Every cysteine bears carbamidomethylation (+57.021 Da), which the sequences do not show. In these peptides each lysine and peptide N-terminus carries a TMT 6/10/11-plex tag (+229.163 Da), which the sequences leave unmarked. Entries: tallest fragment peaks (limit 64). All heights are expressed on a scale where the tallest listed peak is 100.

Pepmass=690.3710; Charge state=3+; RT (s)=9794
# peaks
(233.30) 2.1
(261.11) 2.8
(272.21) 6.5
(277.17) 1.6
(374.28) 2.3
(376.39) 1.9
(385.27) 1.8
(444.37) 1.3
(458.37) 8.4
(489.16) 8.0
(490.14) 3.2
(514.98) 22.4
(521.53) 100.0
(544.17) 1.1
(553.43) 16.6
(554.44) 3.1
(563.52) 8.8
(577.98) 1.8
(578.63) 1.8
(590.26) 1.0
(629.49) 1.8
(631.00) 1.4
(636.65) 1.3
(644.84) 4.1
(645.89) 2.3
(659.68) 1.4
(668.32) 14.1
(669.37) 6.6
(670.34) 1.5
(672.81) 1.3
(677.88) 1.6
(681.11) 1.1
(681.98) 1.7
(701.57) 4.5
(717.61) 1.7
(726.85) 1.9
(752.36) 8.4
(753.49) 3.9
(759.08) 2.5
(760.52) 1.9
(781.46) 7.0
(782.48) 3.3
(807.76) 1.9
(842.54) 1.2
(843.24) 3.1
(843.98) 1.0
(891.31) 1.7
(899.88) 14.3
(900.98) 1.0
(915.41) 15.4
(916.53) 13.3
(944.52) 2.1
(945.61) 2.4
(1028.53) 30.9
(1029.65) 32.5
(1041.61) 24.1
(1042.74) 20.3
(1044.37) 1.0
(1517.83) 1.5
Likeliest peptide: YPFDYLPYLDPALPR
Probability correct: 99%
PTMs: only the fixed ones
Explained intensity: 75%
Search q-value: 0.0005
Source protein: Inositol 1 (PAPYR_211, A0ABQ8UZI5)
Taxon: Paratrimastix pyriformis
Stretches of unproven order: Y1-D4, P11-A12, P14-R15
Assigned peaks:
272.21 → y2
553.43 → y5
668.32 → y6
781.46 → y7
944.52 → y8
1041.61 → y9
521.53 → y9²⁺
752.36 → b4
915.41 → b5
458.37 → b5²⁺
1028.53 → b6
514.98 → b6²⁺
563.52 → b7²⁺
644.84 → b8²⁺
701.57 → b9²⁺
759.08 → b10²⁺
843.24 → b12²⁺
899.88 → b13²⁺
669.37 → y6 isotope
753.49 → b4 isotope
782.48 → y7 isotope
1042.74 → y9 isotope

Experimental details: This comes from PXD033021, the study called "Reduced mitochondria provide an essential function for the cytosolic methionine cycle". The biological material was derived from Paratrimastix pyriformis. Sample conditions: material: cells; tmt channels: differential centrifugation subcellular fractions (LOPIT). The proteins were cleaved with trypsin. Instrument: Orbitrap Fusion, CID. Fragment m/z values are accurate only to about 0.5.